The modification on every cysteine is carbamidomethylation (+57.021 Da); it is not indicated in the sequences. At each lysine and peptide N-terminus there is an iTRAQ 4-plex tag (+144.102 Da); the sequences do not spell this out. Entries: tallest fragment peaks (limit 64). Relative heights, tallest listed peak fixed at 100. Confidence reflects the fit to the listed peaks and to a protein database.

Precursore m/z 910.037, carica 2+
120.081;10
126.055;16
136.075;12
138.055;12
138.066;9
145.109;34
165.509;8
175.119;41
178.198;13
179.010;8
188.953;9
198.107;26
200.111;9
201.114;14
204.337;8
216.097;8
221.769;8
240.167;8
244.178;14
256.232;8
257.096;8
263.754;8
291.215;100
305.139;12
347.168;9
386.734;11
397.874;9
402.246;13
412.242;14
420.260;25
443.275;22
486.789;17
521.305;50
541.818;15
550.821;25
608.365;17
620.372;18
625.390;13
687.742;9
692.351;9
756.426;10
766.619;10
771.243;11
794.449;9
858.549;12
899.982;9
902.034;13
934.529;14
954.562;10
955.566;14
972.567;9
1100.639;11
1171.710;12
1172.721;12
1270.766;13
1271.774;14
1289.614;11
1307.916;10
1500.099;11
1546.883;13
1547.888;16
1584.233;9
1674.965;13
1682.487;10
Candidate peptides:
#1 RQPVFISQVVTEK (secure)
Mods: only the fixed ones | Formula: C77[13C]6H139N21[15N]2O22 | Protein: Protein transport protein Sec31A (Sec31a, Q3UPL0) | Residues: 423-435 | Taxon: Mus musculus
Peak identities:
120.081: F immonium
145.109: cleaved tag
216.097: int(SQ)
291.215: y1
402.246: y2-H2O
412.242: b2-NH3
420.260: y2
443.275: b6++
486.789: b7++
521.305: y3
541.818: b8-H2O++
550.821: b8++
608.365: b4-NH3
620.372: y4
625.390: b4
756.426: b12-NH3++
934.529: y7
954.562: b7-H2O
972.567: b7
1100.639: b8

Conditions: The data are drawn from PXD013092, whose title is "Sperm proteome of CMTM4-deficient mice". Taxonomy: Mus musculus. Experimental condition: material: sperm; itraq mix: Cmtm4 knockout and wild type. Peptides were produced with trypsin as the protease. Run on Q Exactive.